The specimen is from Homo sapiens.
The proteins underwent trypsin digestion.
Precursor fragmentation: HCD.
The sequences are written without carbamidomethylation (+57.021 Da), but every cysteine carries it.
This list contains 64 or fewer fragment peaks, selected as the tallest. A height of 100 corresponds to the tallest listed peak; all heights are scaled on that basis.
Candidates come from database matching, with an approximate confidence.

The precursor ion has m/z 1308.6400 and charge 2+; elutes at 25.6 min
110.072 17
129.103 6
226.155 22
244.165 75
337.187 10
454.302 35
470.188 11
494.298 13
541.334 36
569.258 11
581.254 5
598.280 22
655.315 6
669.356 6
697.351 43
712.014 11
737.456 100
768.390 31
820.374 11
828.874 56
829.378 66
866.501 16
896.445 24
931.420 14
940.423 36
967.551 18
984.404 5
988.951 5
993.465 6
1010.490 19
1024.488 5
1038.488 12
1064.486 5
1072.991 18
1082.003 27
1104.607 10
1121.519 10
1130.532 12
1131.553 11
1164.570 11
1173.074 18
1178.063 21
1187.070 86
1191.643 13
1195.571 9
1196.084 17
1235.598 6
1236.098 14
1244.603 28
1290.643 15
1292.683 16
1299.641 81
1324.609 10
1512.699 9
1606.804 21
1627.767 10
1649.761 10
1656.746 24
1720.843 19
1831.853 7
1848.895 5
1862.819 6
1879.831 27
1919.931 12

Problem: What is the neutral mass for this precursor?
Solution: Computed: 2615.265 Da. Method: (m/z − 1.00728) × 2.

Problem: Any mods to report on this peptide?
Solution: None.

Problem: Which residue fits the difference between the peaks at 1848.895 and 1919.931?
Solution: The step is 71.036; alanine (A) has residue mass 71.037 and matches it.

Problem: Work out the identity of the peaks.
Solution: y2 +PK at 244.17, y4 +PI at 454.30, y5 +S at 541.33, y7 +PV at 737.46, y8 +E at 866.50, y9 +T at 967.55, y10 +H at 1104.61, y11 +S at 1191.64, y12 +T at 1292.68, y16 at 1606.80, y17 +N at 1720.84, y18 +Q at 1848.90, y19 +A at 1919.93, y22 2+ +NEV at 1131.55, y23 2+ +E at 1196.08, y24 2+ +P at 1244.60, b2 +KP at 226.16, b5 +ENE at 598.28, b6 +V at 697.35, b7 +A at 768.39, b8 +Q at 896.45, b9 +N at 1010.49, b12 +GGA at 1195.57, b13 +E at 1324.61, b15 +TS at 1512.70, b16 +H at 1649.76, b18 +TE at 1879.83, b18 2+ at 940.42, b19 2+ +P at 988.95, b20 2+ +V at 1038.49, b21 2+ +S at 1082.00, b22 2+ +P at 1130.53, b23 2+ +I at 1187.07, b24 2+ +P at 1235.60, y1-H2O at 129.10, y24-NH3 2+ at 1236.10, b3-H2O at 337.19, b5-NH3 at 581.25, b9-NH3 at 993.47, b18-NH3 at 1862.82, b18-H2O 2+ at 931.42, b21-H2O 2+ at 1072.99, b22-H2O 2+ at 1121.52, b23-H2O 2+ at 1178.06, a6 at 669.36, parent-H2O 2+ at 1299.64, PENE internal at 470.19, PVSPI internal at 494.30, PENEV internal at 569.26, imm(H) at 110.07

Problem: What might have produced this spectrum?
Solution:
1. KPENEVAQNGGAETSHTEPVSPIPK | 0.90

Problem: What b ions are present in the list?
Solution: b2, b5, b6, b7, b8, b9, b12, b13, b15, b16, b18, b19, b20, b21, b22, b23 and b24.